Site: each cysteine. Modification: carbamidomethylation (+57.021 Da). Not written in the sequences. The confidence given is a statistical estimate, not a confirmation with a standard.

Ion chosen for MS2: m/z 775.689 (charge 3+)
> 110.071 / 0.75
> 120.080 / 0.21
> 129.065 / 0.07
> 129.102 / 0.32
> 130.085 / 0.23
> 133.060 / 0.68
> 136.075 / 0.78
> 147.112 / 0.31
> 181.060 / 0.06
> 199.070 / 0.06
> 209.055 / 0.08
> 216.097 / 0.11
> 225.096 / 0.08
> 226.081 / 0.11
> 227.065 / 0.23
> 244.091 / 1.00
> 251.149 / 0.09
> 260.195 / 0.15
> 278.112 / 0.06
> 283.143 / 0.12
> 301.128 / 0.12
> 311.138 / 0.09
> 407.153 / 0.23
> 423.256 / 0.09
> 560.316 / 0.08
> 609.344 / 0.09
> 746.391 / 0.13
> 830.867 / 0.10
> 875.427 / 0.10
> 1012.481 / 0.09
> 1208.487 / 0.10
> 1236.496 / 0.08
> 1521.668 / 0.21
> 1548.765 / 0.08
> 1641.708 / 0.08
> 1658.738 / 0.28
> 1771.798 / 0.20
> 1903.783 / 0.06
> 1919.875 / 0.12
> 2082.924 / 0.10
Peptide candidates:
* DQYFIHAQM(ox)YHEWHYLK, 0.99
Modifications: oxidation on M9; Molecular formula: C110H145N27O28S; Share of listed intensity explained: 77%; Backbone bonds with an ion: 12 of 16; Residues the ladder does not order: D1-Q2, A7-Y10
Identified fragments:
immonium H: 110.071
immonium F: 120.080
y1-H2O: 129.102
y1-NH3: 130.085
immonium Y: 136.075
y1: 147.112
a2: 216.097
b2-H2O: 226.081
b2-NH3: 227.065
b2: 244.091
int IH: 251.149
y2: 260.195
int YF-CO: 283.143
int YH: 301.128
int YF: 311.138
b3: 407.153
y3: 423.256
y4: 560.316
y5: 746.391
y6: 875.427
y7: 1012.481
y11: 1521.668
y12-NH3: 1641.708
y12: 1658.738
y13: 1771.798

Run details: The digest was prepared with trypsin. Which instrument? Q Exactive. The software merged each recognised isotope cluster into one peak at charge 1.